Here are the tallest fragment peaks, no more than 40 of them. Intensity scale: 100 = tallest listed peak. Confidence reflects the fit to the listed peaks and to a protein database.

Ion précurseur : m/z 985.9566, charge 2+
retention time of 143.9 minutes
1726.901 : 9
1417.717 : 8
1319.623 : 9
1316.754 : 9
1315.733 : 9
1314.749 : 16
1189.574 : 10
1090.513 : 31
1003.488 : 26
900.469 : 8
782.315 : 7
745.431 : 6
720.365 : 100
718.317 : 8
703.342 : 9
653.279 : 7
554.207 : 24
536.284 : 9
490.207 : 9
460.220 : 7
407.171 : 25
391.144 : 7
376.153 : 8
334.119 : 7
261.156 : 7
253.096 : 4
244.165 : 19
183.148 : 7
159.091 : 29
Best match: YGWM[Oxidation]VEVSPADPSFQNK
Estimated confidence: 0.90
Mods: oxidation on M4 | Formula: C89H127N21O28S | Backbone bonds with an ion: 9 of 16 | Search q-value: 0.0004 | Precursor neutral mass: 1969.899 Da
Assigned peaks: 159.091 (imm W), 261.156 (y2+), 376.153 (internal M[Oxidation]VE), 391.144 (internal GWM[Oxidation]), 407.171 (b3+), 460.220 (internal PSFQ), 490.207 (b4-CH4SO+), 536.284 (y4+), 554.207 (b4+), 653.279 (b5+), 703.342 (y6-NH3+), 718.317 (b6-CH4SO+), 720.365 (y6+), 782.315 (b6+), 1003.488 (y9+), 1090.513 (y10+), 1189.574 (y11+), 1417.717 (y13+)

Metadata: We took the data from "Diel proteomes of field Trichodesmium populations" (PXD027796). Sample details: organism: Trichodesmium; material: colonies of mixed morphology; setting: open ocean surface, subtropical Atlantic; extract: SDS protein extract, tryptic digest. Proteolysis was carried out with trypsin. Data acquired on Q Exactive HF.